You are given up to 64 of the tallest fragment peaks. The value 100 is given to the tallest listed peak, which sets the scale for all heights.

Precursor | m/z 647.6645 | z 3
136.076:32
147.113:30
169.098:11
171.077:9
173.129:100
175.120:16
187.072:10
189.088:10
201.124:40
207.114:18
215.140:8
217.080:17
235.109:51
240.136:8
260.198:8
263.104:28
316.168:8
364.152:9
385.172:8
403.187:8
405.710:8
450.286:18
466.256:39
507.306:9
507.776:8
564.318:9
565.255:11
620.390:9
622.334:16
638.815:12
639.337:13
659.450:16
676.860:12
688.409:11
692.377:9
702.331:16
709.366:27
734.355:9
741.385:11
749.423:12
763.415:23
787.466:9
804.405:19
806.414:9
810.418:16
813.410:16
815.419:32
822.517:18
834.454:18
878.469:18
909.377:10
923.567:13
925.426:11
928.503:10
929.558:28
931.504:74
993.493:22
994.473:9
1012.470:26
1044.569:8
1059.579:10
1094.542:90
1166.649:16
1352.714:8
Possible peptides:
* FSVS[-18.0106]GEGEGDATYGKLTLK: 0.75
* FSVSGE[-18.0106]GEGDATYGKLTLK: 0.10
Organism: Aequorea victoria
Measured neutral mass: 1939.972 Da
Fragment matches for the first candidate: 235.109 (b2+) | 136.076 (immonium Y) | 147.113 (y1+) | 804.405 (y16++) | 822.517 (y7+) | 207.114 (a2+) | 659.450 (y6+) | 1166.649 (y11+) | 639.337 (y12-H2O++) | 923.567 (y8+) | 676.860 (y13++) | 741.385 (y14++) | 1352.714 (y13+) | 260.198 (y2+) | 316.168 (b3-H2O+)

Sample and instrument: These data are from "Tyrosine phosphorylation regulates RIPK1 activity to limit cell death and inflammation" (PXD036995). This sample is of Homo sapiens origin. Experimental condition: strain: HEK293T; material: cells; genotype: overexpression of Flag-tagged human RIPK1; treatment: anti-Flag pull-down of Flag-RIPK1; extract: anti-Flag immunoprecipitate, in-gel tryptic digest. The digestion used trypsin. Measured on Orbitrap Fusion (HCD).